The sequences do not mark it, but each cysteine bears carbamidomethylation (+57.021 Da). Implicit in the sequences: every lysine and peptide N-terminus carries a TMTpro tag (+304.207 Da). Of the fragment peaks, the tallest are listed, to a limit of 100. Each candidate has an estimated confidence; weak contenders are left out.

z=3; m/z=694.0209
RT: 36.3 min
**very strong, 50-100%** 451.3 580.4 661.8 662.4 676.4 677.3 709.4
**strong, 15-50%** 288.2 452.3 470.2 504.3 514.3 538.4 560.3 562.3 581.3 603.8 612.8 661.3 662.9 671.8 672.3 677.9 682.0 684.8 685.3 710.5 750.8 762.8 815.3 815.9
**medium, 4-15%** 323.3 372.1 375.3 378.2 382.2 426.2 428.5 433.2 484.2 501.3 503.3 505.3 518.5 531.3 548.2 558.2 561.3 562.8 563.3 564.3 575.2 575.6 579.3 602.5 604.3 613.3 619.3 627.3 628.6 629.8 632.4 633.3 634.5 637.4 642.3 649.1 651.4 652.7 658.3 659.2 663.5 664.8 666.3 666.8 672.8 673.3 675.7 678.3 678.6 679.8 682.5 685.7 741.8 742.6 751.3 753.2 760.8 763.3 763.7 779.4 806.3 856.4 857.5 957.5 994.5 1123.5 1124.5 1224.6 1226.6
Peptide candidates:
- QAAGM(+15.99)SQETFEEK (prob. 99%)
PTMs: oxidation on M5
Calculated mass: 2079.0440 Da
Cleavages seen: 11 of 12
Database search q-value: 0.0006
Organism: Homo sapiens
Residues the ladder does not order: S6-Q7
Annotated peaks: y_1 451.3, y_2 580.4, y_3 709.4, y_4 856.4, y_5 957.5, y_8²⁺ 651.4, b_1 433.2, b_2 504.3, b_3 575.2, b_4 632.4, b_5 779.4, b_7 994.5, b_8 1123.5, b_8²⁺ 562.3, b_9 1224.6, b_9²⁺ 612.8, b_11²⁺ 750.8, b_3-NH3 558.2, b_11-H2O²⁺ 741.8, b_12²⁺ or y_12-H2O²⁺ 815.3, y_1+i 452.3, y_2+i 581.3, y_3+i 710.5, y_4+i 857.5, b_8+i 1124.5

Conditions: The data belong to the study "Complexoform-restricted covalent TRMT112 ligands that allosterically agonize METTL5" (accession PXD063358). Sample: Homo sapiens. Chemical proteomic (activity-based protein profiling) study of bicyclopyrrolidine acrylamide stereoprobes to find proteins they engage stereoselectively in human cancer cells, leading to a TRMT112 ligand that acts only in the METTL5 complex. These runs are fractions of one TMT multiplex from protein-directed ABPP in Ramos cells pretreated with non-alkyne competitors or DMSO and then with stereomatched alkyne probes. Sample details: strain: Ramos; material: cells; extract: streptavidin enrichment of probe-labelled proteins (protein-directed ABPP); method: TMT multiplex, MS3, Orbitrap; multiplexed conditions: DMSO or competitors FWG-1A, FWG-1B, FWG-2A, FWG-2B (50 µM, 3 h) followed by alkyne probes FWG-3A, FWG-3B, FWG-4A, FWG-4B (10 µM, 1 h); fraction: 04. The protease used was trypsin. Frag. method: CID. Low-resolution MS/MS; allow 0.5 m/z on fragment masses.